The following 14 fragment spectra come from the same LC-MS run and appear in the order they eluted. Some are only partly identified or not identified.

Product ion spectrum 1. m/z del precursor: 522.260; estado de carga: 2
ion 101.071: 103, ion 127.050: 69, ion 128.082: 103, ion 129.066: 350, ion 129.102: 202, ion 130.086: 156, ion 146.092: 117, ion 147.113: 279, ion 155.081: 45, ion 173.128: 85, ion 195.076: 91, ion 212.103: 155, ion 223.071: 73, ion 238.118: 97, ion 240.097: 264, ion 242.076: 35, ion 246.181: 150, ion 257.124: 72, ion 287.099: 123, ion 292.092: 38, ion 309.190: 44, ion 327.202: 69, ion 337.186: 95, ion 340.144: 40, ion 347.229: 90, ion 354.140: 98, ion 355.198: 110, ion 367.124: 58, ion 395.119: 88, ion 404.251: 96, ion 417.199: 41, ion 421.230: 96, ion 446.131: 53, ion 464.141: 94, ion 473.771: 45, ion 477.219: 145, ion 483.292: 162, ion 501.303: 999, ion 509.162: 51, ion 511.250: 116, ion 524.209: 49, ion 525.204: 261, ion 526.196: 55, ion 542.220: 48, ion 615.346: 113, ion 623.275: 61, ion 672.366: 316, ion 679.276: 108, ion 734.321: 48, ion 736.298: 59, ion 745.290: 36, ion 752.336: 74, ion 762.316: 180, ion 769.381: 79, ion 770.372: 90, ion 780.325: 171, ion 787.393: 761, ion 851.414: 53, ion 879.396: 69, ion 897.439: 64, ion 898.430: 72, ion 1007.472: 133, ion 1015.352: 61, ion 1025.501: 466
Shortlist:
* QQN(deam)GNPGTVK - firm, 99%
PTMs: deamidation on N3; Monoisotopic mass: 1042.5043 Da; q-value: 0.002
Ions assigned: 101.071 a(1), 129.102 y(1)-H2O, 130.086 y(1)-NH3, 147.113 y(1), 155.081 internal-PG, 212.103 internal-NP, 240.097 b(2)-NH3, 246.181 y(2), 257.124 b(2), 287.099 internal-N(deam)GN, 347.229 y(3), 354.140 b(3)-H2O, 355.198 internal-PGTV, 404.251 y(4), 483.292 y(5)-H2O, 501.303 y(5), 525.204 b(5)-H2O, 615.346 y(6), 672.366 y(7), 679.276 b(7)-H2O, 769.381 y(8)-H2O, 770.372 y(8)-NH3, 780.325 b(8)-H2O, 787.393 y(8), 879.396 b(9)-H2O, 897.439 y(9)-H2O, 898.430 y(9)-NH3

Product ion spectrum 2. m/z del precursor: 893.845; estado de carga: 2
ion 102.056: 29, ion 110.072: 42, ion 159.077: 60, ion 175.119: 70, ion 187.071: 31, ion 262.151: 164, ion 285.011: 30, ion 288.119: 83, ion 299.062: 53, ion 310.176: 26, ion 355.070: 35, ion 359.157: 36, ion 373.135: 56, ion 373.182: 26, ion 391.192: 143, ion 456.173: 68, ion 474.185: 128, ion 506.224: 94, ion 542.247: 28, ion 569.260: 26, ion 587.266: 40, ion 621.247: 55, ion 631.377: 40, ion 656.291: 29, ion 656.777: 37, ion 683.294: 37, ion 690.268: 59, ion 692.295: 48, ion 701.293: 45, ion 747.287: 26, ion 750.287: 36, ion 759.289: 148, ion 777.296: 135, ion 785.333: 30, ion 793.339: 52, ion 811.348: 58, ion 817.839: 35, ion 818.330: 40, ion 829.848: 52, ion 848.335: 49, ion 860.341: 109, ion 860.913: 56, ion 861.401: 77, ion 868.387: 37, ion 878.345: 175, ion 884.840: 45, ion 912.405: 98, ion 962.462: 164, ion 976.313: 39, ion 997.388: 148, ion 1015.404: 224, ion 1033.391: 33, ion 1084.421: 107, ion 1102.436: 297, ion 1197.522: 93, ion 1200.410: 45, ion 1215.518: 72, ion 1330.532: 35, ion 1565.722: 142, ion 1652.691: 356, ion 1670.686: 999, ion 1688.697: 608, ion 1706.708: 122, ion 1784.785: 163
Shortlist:
* TGEADLSHTSS(ph)DDESR - good, 90%
* TGEADLSHTS(ph)SDDESR - speculative, 10%
The doubt is over which residue is modified.
PTMs: phosphorylation on S11; Monoisotopic mass: 1785.6690 Da
Ions assigned, assuming the first: 102.056 imm. E, 110.072 imm. H, 159.077 b(2), 175.119 y(1), 262.151 y(2), 288.119 b(3), 359.157 b(4), 373.135 internal-GEAD, 373.182 y(3)-H2O, 391.192 y(3), 456.173 b(5)-H2O, 474.185 b(5), 506.224 y(4), 569.260 b(6)-H2O, 587.266 b(6), 621.247 y(5), 656.291 b(7)-H2O, 690.268 y(6)-H3PO4, 701.293 y(13)-H3PO4++, 750.287 y(13)++, 777.296 y(7)-H3PO4, 793.339 b(8)-H2O, 811.348 b(8), 878.345 y(8)-H3PO4, 884.840 precursor-H2O++, 912.405 b(9), 976.313 y(8), 1015.404 y(9)-H3PO4, 1102.436 y(10)-H3PO4, 1200.410 y(10), 1215.518 y(11)-H3PO4, 1330.532 y(12)-H3PO4

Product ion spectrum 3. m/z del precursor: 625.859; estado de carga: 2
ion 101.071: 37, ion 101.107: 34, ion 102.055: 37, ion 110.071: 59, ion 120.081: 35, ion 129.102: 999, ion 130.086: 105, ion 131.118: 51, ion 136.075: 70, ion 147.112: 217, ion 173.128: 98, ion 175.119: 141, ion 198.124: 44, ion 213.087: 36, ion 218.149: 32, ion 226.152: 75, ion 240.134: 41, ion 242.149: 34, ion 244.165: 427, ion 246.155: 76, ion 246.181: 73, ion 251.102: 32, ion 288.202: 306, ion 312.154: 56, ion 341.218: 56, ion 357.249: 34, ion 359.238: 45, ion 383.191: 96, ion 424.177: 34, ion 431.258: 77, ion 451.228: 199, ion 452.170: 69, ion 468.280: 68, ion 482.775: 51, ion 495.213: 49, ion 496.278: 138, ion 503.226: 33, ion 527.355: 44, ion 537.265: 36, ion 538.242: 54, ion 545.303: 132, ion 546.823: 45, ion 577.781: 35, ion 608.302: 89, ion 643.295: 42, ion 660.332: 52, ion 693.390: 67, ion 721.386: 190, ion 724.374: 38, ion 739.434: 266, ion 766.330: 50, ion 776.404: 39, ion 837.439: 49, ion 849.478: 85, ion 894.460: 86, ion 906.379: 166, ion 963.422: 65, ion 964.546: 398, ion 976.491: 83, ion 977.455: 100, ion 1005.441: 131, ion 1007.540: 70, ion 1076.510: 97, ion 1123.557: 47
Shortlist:
* ASKPQPDVALPK - firm, 99%
PTMs: none; Monoisotopic mass: 1249.7030 Da; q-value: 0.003
Ions assigned: 101.071 imm. Q, 101.107 imm. K, 129.102 y(1)-H2O, 130.086 y(1)-NH3, 147.112 y(1), 226.152 y(2)-H2O, 244.165 y(2), 312.154 internal-PDV, 357.249 y(3), 383.191 internal-PDVA, 482.775 y(9)++, 496.278 internal-PDVAL, 527.355 y(5), 537.265 internal-PQPDV, 546.823 y(10)++, 608.302 internal-PQPDVA, 739.434 y(7), 849.478 y(8)-H2O, 894.460 b(9), 964.546 y(9), 1007.540 b(10)

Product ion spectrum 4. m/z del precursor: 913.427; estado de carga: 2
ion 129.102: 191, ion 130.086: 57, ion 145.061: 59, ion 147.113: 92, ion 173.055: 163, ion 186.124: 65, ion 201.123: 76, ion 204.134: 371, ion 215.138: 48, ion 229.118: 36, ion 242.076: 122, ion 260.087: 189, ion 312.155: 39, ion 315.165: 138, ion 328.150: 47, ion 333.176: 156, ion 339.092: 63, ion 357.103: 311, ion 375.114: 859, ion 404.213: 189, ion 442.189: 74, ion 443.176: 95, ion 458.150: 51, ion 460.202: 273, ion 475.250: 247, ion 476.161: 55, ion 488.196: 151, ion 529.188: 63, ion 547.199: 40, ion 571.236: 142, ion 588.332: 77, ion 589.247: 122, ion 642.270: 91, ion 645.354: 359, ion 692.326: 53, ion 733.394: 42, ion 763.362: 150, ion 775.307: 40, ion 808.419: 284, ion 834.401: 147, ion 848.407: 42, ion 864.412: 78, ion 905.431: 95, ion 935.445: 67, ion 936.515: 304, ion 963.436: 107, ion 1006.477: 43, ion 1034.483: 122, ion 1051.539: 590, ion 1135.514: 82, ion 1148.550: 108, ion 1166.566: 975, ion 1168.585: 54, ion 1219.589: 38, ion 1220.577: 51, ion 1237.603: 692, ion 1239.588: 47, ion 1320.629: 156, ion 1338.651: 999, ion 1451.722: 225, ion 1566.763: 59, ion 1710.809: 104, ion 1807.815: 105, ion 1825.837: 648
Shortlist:
* DGSDITAN(deam)DKYGLAAEGK - firm, 99%
PTMs: deamidation on N8; Monoisotopic mass: 1824.8378 Da; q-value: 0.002
Ions assigned: 129.102 y(1)-H2O, 130.086 y(1)-NH3, 145.061 a(2), 147.113 y(1), 173.055 b(2), 186.124 y(2)-H2O, 201.123 internal-DI-CO, 204.134 y(2), 215.138 internal-IT, 229.118 internal-DI, 242.076 b(3)-H2O, 260.087 b(3), 315.165 y(3)-H2O, 333.176 y(3), 357.103 b(4)-H2O, 375.114 b(4), 404.213 y(4), 460.202 a(5), 475.250 y(5), 488.196 b(5), 571.236 b(6)-H2O, 588.332 y(6), 589.247 b(6), 642.270 b(7)-H2O, 645.354 y(7), 775.307 b(8), 808.419 y(8), 936.515 y(9), 1051.539 y(10), 1148.550 y(11)-H2O, 1166.566 y(11), 1219.589 y(12)-H2O, 1220.577 y(12)-NH3, 1237.603 y(12), 1320.629 y(13)-H2O, 1338.651 y(13), 1451.722 y(14), 1566.763 y(15), 1710.809 y(17), 1825.837 precursor

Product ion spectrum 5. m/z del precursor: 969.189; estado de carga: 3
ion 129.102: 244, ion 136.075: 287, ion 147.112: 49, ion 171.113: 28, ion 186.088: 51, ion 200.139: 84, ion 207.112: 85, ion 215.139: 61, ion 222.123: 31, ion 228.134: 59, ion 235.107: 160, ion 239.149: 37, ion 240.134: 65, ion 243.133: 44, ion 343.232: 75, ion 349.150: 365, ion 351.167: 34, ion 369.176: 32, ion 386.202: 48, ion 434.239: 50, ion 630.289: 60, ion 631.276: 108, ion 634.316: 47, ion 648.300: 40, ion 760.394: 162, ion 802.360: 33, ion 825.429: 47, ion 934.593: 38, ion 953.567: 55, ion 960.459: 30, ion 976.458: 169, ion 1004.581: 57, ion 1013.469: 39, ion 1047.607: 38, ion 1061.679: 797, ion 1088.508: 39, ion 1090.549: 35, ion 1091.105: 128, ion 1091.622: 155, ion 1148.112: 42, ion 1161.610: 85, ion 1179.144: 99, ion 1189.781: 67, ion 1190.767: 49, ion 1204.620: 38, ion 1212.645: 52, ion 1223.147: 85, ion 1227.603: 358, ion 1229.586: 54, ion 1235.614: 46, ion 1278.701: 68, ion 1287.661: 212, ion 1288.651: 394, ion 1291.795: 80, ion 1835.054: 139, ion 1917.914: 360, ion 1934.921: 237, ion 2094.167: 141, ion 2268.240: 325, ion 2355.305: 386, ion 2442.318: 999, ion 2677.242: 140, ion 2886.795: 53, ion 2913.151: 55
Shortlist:
* YANLSSSSSTASESQLTKPGVIRPVPVK with an M+2 precursor - good, 90%
PTMs: none; Monoisotopic mass: 2902.5400 Da
Ions assigned: 129.102 y(1)-H2O, 136.075 imm. Y, 147.112 y(1), 186.088 internal-AN, 200.139 internal-NL-CO, 207.112 a(2), 215.139 internal-LT, 228.134 internal-NL, 235.107 b(2), 343.232 y(3), 349.150 b(3), 386.202 internal-ANLS, 953.567 y(18)++, 1047.607 y(20)++, 1061.679 y(10), 1091.105 y(21)++, 1189.781 y(11), 1212.645 y(24)-H2O++, 1835.054 y(17), 2094.167 y(20), 2268.240 y(22), 2355.305 y(23), 2442.318 y(24)

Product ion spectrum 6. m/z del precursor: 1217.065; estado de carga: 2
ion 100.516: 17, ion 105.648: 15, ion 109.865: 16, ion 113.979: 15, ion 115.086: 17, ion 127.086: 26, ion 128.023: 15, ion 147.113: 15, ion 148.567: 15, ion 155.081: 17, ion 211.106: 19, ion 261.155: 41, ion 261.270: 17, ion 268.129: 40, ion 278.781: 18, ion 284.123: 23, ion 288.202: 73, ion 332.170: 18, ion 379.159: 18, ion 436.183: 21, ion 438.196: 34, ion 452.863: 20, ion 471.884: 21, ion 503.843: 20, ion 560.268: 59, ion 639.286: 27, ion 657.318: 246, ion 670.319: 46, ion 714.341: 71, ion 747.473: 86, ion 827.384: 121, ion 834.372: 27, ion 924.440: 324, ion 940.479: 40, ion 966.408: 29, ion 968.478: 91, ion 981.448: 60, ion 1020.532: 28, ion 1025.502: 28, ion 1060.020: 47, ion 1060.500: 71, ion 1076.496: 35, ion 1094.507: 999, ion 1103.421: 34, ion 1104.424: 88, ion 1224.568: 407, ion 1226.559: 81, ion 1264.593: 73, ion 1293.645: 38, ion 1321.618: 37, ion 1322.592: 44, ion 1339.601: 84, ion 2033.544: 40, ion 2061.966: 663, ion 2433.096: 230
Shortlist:
* GEQGPP(ox)GPTGFQGLP(ox)GPP(ox)GPP(ox)GEGGK - fair, 65%
Ions assigned: 127.086 internal-GP-CO, 147.113 y(1), 155.081 internal-GP, 211.106 internal-PP(ox), 261.155 y(3), 268.129 internal-GPP(ox), 438.196 internal-P(ox)GPP(ox)G, 560.268 y(6), 657.318 y(7), 714.341 y(8), 827.384 y(9), 924.440 y(10), 981.448 y(11), 1060.020 y(23)++, 1076.496 y(12)-H2O, 1094.507 y(12), 1226.559 b(13), 1264.593 y(14), 1321.618 b(14)-H2O, 1322.592 b(14)-NH3, 1339.601 b(14), 2061.966 y(22)

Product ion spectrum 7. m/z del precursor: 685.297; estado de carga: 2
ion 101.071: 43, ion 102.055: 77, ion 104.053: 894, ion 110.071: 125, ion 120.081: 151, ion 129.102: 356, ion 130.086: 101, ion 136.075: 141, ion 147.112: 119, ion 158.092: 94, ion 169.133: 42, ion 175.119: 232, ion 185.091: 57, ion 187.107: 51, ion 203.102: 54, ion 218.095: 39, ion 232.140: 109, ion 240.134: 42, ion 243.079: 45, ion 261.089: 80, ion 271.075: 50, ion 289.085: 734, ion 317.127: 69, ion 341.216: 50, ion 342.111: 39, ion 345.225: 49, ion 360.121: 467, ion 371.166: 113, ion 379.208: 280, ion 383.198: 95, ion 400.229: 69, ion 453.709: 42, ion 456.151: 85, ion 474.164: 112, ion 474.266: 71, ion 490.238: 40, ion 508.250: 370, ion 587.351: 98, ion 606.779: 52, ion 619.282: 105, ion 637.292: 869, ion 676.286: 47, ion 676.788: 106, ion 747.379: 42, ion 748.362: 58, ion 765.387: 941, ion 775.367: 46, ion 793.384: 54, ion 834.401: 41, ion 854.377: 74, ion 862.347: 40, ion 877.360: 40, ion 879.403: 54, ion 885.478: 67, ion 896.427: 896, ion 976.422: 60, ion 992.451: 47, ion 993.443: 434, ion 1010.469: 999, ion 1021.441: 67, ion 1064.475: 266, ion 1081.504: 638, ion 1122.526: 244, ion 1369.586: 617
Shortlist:
* (fo)-EMANMKEEFGR - good, 90%
PTMs: formylation on the N-terminus; Monoisotopic mass: 1368.5802 Da; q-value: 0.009
Ions assigned: 102.055 imm. E, 104.053 imm. M, 120.081 imm. F, 158.092 y(1)-NH3, 175.119 y(1), 232.140 y(2), 261.089 a(2), 271.075 b(2)-H2O, 289.085 b(2), 317.127 internal-MAN, 342.111 b(3)-H2O, 360.121 b(3), 379.208 y(3), 383.198 y(6)++, 456.151 b(4)-H2O, 474.164 b(4), 490.238 y(4)-H2O, 508.250 y(4), 606.779 y(10)++, 619.282 y(5)-H2O, 637.292 y(5), 676.286 precursor-H2O++, 676.788 precursor-NH3++, 747.379 y(6)-H2O, 748.362 y(6)-NH3, 765.387 y(6), 862.347 b(7), 879.403 y(7)-NH3, 896.427 y(7), 992.451 y(8)-H2O, 993.443 y(8)-NH3, 1010.469 y(8), 1064.475 y(9)-NH3, 1081.504 y(9), 1369.586 precursor

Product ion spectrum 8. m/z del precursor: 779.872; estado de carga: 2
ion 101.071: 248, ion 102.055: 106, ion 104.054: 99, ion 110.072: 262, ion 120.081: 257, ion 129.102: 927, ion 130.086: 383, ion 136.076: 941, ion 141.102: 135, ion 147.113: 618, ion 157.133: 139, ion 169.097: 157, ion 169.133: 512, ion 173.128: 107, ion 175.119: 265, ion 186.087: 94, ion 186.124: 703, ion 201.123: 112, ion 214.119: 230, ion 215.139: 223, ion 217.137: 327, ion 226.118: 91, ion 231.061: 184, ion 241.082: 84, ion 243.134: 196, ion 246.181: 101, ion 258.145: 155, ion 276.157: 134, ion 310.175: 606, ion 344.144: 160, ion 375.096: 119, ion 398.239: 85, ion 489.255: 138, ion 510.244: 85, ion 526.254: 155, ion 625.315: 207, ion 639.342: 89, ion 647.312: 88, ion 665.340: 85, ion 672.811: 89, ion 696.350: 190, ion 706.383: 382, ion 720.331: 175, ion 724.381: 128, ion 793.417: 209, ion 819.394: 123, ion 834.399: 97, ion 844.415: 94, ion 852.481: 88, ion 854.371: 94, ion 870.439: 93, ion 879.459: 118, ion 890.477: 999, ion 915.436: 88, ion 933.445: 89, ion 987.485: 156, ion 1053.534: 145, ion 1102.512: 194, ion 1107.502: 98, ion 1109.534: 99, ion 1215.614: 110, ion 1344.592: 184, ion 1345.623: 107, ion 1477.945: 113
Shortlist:
* NVDDFDKVVTDYK with an M+1 precursor - good, 90%
PTMs: none; Monoisotopic mass: 1556.7359 Da; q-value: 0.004
Ions assigned: 120.081 imm. F, 129.102 y(1)-H2O, 130.086 y(1)-NH3, 136.076 imm. Y, 147.113 y(1), 186.124 a(2), 214.119 b(2), 310.175 y(2), 526.254 y(4), 625.315 y(5), 672.811 y(11)++, 706.383 y(6)-H2O, 724.381 y(6), 852.481 y(7), 915.436 b(8)-H2O, 933.445 b(8)

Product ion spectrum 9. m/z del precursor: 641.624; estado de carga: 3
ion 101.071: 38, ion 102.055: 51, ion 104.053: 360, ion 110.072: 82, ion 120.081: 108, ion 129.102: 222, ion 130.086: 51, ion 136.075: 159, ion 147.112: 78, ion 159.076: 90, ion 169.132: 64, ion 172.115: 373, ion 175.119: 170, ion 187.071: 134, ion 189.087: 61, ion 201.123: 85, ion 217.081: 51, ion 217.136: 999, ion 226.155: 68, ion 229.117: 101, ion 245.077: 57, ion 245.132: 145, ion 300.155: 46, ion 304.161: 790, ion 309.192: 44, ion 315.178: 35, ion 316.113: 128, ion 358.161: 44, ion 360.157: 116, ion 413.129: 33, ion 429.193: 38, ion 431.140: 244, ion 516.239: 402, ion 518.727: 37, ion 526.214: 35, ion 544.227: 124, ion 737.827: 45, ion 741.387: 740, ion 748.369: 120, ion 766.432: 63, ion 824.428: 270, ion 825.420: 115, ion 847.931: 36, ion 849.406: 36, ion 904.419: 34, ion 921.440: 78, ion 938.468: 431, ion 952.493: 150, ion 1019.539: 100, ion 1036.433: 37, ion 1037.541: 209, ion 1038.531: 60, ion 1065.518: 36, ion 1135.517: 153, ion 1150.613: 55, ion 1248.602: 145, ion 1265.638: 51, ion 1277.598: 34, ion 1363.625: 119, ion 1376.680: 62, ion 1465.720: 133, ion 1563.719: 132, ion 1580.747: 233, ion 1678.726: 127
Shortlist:
* MLDAEDIVNT(ph)PKPDER - firm, 99%
PTMs: phosphorylation on T10; Monoisotopic mass: 1921.8493 Da; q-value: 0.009
Ions assigned: 102.055 imm. E, 104.053 imm. M, 159.076 internal-DA-CO, 175.119 y(1), 187.071 internal-DA, 201.123 internal-LD-CO, 217.081 internal-ED-CO, 217.136 a(2), 226.155 internal-PK, 229.117 internal-LD, 245.077 internal-ED, 245.132 b(2), 300.155 internal-LDA, 304.161 y(2), 316.113 internal-DAE, 358.161 internal-EDI, 360.157 b(3), 431.140 internal-DAED, 516.239 y(4), 518.727 y(8)++, 737.827 y(12)-H2O++, 741.387 y(6), 824.428 y(7)-H3PO4, 938.468 y(8)-H3PO4, 1036.433 y(8), 1037.541 y(9)-H3PO4, 1135.517 y(9), 1150.613 y(10)-H3PO4, 1248.602 y(10), 1265.638 y(11)-H3PO4, 1363.625 y(11), 1465.720 y(13)-H3PO4, 1563.719 y(13), 1580.747 y(14)-H3PO4, 1678.726 y(14)

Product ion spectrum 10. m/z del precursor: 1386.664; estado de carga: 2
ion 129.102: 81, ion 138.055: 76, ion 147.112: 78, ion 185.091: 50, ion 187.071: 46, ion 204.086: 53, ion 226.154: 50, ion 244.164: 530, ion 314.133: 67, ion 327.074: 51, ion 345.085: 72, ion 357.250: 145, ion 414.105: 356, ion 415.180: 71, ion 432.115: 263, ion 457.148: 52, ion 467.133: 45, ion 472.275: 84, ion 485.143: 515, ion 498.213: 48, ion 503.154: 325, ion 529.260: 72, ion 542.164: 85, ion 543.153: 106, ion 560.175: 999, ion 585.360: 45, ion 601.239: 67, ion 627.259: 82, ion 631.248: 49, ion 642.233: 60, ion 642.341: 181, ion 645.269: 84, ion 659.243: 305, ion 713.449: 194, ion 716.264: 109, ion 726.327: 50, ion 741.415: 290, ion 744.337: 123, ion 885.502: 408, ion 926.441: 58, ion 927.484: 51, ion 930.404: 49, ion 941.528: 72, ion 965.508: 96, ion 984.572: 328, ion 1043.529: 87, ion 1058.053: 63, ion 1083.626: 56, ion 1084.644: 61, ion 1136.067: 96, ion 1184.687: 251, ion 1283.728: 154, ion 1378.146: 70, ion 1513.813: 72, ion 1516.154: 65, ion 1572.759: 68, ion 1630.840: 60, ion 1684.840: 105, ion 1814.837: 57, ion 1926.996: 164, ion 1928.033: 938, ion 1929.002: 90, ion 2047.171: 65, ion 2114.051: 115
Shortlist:
* C(cam)SN(-nh3)SAGVGEPSETTEVTVVGDKLDIPK - fair, 75%
Ions assigned: 129.102 y(1)-H2O, 147.112 y(1), 185.091 internal-PS, 187.071 internal-GE, 226.154 y(2)-H2O, 244.164 y(2), 314.133 internal-EPS, 327.074 b(3)-H2O, 345.085 b(3), 357.250 y(3), 414.105 b(4)-H2O, 415.180 internal-PSET, 432.115 b(4), 472.275 y(4), 485.143 b(5)-H2O, 503.154 b(5), 542.164 b(6)-H2O, 543.153 b(6)-NH3, 560.175 b(6), 585.360 y(5), 631.248 a(7), 645.269 internal-PSETTE, 659.243 b(7), 713.449 y(6), 716.264 b(8), 885.502 y(8), 984.572 y(9), 1083.626 y(10), 1184.687 y(11), 1378.146 precursor-NH3++, 1928.033 y(18)

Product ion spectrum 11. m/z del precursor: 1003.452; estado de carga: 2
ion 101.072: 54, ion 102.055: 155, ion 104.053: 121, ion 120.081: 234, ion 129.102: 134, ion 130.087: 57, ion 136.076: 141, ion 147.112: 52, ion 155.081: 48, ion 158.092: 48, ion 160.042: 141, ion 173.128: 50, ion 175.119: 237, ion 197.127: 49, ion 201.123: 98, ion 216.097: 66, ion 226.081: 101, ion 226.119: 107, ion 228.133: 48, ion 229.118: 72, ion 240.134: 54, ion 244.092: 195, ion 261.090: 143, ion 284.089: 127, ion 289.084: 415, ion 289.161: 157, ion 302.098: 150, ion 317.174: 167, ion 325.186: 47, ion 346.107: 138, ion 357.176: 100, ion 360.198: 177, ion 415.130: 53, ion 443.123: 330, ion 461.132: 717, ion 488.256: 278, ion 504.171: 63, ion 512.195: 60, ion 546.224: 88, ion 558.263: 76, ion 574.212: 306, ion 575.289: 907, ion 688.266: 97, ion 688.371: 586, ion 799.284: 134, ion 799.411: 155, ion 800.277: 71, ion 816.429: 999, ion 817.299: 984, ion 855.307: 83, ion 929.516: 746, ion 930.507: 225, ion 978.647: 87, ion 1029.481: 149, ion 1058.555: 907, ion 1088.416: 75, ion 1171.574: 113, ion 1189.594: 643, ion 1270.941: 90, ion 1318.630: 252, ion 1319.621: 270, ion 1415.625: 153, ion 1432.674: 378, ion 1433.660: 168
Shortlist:
* (fo)-MEGDLNEMEIQLSQANR - fair, 80%
Ions assigned: 101.072 imm. Q, 102.055 imm. E, 104.053 imm. M, 158.092 y(1)-NH3, 160.042 b(1), 173.128 internal-LS-CO, 175.119 y(1), 201.123 internal-LS, 216.097 internal-SQ, 226.081 internal-NE-H2O, 228.133 internal-LN, 229.118 internal-DL, 244.092 internal-NE, 261.090 a(2), 284.089 internal-EGD-H2O, 289.084 b(2), 289.161 y(2), 302.098 internal-EGD, 346.107 b(3), 357.176 internal-LNE, 360.198 y(3), 443.123 b(4)-H2O, 461.132 b(4), 488.256 y(4), 504.171 internal-NEME, 546.224 a(5), 558.263 y(5)-NH3, 574.212 b(5), 575.289 y(5), 688.266 b(6), 688.371 y(6), 799.284 b(7)-H2O, 799.411 y(7)-NH3, 800.277 b(7)-NH3, 816.429 y(7), 817.299 b(7), 929.516 y(8), 1058.555 y(9), 1171.574 y(10)-H2O, 1189.594 y(10), 1318.630 y(11), 1432.674 y(12)

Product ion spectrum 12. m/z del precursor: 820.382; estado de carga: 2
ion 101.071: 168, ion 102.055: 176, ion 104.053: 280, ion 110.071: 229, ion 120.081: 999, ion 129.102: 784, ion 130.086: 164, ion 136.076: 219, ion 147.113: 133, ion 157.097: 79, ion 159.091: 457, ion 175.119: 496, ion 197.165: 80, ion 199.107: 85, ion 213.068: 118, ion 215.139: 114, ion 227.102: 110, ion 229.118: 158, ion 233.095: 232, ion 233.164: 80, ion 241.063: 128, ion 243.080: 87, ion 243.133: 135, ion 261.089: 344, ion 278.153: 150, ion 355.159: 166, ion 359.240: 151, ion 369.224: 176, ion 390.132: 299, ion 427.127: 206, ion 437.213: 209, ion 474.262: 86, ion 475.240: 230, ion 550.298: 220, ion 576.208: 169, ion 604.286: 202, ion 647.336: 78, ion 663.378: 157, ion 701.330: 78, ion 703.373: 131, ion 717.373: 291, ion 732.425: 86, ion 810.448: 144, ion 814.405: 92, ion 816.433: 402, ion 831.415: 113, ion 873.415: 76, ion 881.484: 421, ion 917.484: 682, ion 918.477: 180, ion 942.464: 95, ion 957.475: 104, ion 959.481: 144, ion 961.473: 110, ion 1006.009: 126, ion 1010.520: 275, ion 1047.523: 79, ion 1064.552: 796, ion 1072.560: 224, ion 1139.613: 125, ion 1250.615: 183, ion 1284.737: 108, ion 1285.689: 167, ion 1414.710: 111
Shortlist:
* (fo)-TMEWFTVLEHYR - good, 90%
PTMs: formylation on the N-terminus; Monoisotopic mass: 1638.7501 Da; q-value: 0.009
Ions assigned: 102.055 a(1), 104.053 imm. M, 110.071 imm. H, 120.081 imm. F, 136.076 imm. Y, 159.091 imm. W, 175.119 y(1), 215.139 internal-LE-CO, 233.095 a(2), 243.080 b(2)-H2O, 243.133 internal-LE, 261.089 b(2), 390.132 b(3), 475.240 y(3), 576.208 b(4), 604.286 y(4), 717.373 y(5), 816.433 y(6), 917.484 y(7), 1047.523 y(8)-NH3, 1064.552 y(8), 1250.615 y(9)

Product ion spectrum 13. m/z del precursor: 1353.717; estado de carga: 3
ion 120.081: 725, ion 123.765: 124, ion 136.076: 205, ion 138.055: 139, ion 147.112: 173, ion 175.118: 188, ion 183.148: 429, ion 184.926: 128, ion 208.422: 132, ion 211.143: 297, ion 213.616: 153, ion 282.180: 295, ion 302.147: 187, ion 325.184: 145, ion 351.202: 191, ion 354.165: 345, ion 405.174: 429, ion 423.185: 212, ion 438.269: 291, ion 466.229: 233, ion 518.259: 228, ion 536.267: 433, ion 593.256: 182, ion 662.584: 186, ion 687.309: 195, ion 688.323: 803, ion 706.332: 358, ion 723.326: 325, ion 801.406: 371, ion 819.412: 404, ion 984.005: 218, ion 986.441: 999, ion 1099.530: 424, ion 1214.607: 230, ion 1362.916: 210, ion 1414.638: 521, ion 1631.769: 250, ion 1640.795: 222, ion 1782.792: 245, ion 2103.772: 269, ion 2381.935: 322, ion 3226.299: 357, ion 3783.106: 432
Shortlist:
* SYTAISTIPETVGYSLLPLAP(ox)IGGIIGWMFAVEQDGFK with an M+1 precursor - speculative, 20%
* SYTAISTIPETVGYSLLP(ox)LAPIGGIIGWMFAVEQDGFK with an M+1 precursor - speculative, 20%
* SYTAISTIP(ox)ETVGYSLLPLAPIGGIIGWMFAVEQDGFK with an M+1 precursor - speculative, 20%
The doubt is over which residue is modified.
Ions assigned, assuming the first: 120.081 imm. F, 136.076 imm. Y, 147.112 y(1), 282.180 internal-PLA, 351.202 y(3), 405.174 b(4)-H2O, 423.185 b(4), 466.229 y(4), 518.259 b(5)-H2O, 536.267 b(5), 706.332 b(7)-H2O, 723.326 y(6), 819.412 b(8)-H2O, 1414.638 y(12), 1640.795 y(14)

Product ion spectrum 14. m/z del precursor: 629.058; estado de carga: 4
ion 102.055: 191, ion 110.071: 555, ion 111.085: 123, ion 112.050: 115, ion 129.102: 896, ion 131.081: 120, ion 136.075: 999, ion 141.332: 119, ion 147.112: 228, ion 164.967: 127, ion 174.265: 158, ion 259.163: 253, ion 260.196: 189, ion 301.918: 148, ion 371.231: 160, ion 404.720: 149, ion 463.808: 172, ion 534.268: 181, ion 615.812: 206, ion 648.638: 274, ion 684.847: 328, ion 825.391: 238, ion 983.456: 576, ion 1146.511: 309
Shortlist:
* KLKEN(deam)GHFQFHYSADGTYELK - good, 90%
PTMs: deamidation on N5; Monoisotopic mass: 2512.2023 Da
Ions assigned: 102.055 imm. E, 110.071 imm. H, 129.102 y(1)-H2O, 136.075 imm. Y, 147.112 y(1), 260.196 y(2), 371.231 y(3)-H2O, 404.720 b(7)++, 615.812 b(10)++, 825.391 y(7), 983.456 y(9), 1146.511 y(10)

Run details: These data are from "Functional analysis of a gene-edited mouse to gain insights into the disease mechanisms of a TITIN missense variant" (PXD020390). The sample material stems from Mus musculus. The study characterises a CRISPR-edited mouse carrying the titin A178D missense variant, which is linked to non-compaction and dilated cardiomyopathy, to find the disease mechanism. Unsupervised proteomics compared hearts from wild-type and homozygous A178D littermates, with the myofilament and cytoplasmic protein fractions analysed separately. Experimental condition: material: heart. The proteins underwent trypsin digestion. Spectra were acquired on Q Exactive.